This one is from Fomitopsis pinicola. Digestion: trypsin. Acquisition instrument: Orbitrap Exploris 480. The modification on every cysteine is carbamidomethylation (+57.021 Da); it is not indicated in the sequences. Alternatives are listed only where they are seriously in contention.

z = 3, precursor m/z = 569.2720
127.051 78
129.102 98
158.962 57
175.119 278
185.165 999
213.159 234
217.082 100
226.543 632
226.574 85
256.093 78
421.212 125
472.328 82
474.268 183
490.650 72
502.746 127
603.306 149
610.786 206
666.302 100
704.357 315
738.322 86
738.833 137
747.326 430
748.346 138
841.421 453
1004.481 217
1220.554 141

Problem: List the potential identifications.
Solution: LVGSESEYHTEAVER
Match confidence: firm
Alternative assignments: n/a

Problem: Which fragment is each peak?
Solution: 175.119 y1 | 474.268 y4 | 603.306 y5 | 704.357 y6 | 841.421 y7 | 421.212 y7^2 | 1004.481 y8 | 502.746 y8^2 | 1220.554 y10 | 610.786 y10^2 | 747.326 y13^2 | 213.159 b2 | 666.302 y11-H2O^2 | 738.322 y13-H2O^2 | 185.165 a2 | 217.082 int SE

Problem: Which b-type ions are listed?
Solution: b2.

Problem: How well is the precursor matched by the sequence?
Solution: Compared with the calculated m/z (569.2724), the error amounts to -0.8 ppm.

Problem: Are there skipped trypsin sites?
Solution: No, none.